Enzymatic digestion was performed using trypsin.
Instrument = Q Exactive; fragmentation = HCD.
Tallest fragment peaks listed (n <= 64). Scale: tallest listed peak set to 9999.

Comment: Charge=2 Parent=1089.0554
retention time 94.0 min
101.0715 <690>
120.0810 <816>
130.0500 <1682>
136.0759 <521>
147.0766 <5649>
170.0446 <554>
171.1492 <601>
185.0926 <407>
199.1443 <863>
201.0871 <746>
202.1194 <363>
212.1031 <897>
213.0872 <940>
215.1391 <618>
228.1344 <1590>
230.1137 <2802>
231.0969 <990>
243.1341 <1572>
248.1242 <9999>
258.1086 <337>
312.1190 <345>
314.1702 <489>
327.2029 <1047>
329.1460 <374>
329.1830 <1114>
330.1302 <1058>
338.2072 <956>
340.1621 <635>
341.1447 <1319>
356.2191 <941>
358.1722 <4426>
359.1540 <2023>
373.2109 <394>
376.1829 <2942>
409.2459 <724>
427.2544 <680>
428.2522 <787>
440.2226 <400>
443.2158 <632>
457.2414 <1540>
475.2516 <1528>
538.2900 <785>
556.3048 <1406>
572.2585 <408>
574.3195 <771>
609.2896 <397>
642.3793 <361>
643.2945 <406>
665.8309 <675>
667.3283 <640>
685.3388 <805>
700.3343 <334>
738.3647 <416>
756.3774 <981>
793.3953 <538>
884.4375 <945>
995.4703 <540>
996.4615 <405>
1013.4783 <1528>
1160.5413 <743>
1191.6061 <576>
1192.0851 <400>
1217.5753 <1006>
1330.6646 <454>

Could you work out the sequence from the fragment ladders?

The uncharged mass of the precursor at m/z 1089.0554 (2+) is 2176.096 Da.

Starting from water plus a proton (19.018), the y series reads from the C-terminus:
y1 147.0766: +128.0588 = Q
y2 248.1242: +101.0476 = T
y3 376.1829: +128.0587 = Q
y4 475.2516: +99.0687 = V
y5 574.3195: +99.0679 = V
Gap between the last y ion and the whole peptide (MH+): 1602.78 = an unassigned stretch

b series from the N-terminal end, starting value H+ (1.007):
b2 243.1341: +242.1268 = a gap consistent with E + L/I, or K + N
b3 356.2191: +113.0850 = L/I
b4 427.2544: +71.0353 = A
b6 685.3388: +258.0844 = maybe E + E
b7 756.3774: +71.0386 = A
b8 884.4375: +128.0601 = Q
b9 1013.4783: +129.0408 = E
b10 1160.5413: +147.0630 = F
b11 1217.5753: +57.0340 = G
b12 1330.6646: +113.0893 = L/I

From b 1330.6646, y 574.3195 and the neutral mass: 273.13 = a gap consistent with C(+57.02) + L/I, or S + W

Reading, N- to C-terminus: <gap 242.1268>LA<gap 258.0844>AQEFGL<gap 273.13>VVQTQ (unresolved stretches are given as masses). Mass does not tell L from I, so L stands for either.

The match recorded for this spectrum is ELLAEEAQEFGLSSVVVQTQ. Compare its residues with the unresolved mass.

242.1268: EL, 242.127 by calculation
258.0844: EE, 258.085 by calculation
273.13: SSV, 273.132 by calculation
The whole peptide comes to 2176.090 Da, against 2176.096 measured.

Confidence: secure
Annotated peaks: 101.07 [Imm-Q], 120.08 [Imm-F], 130.05 [y1-NH3], 147.08 [y1], 171.15 [internal VV-CO], 199.14 [internal VV], 201.09 [internal AE], 215.14 [a2], 228.13 [internal VQ], 230.11 [y2-H2O], 231.10 [y2-NH3], 243.13 [b2], 248.12 [y2], 258.11 [internal QE], 312.12 [internal AEE-H2O], 314.17 [internal LAE], 327.20 [internal VVQ], 329.15 [internal EAQ], 329.18 [internal VQT], 330.13 [internal AEE], 338.21 [b3-H2O], 356.22 [b3], 358.17 [y3-H2O], 359.15 [y3-NH3], 373.21 [internal SSVV], 376.18 [y3], 409.25 [b4-H2O], 427.25 [b4], 428.25 [internal VVQT], 443.22 [internal LAEE], 457.24 [y4-H2O], 475.25 [y4], 538.29 [b5-H2O], 574.32 [y5], 667.33 [b6-H2O], 685.34 [b6], 738.36 [b7-H2O], 756.38 [b7], 884.44 [b8], 995.47 [b9-H2O], 996.46 [b9-NH3], 1013.48 [b9], 1160.54 [b10], 1217.58 [b11], 1330.66 [b12]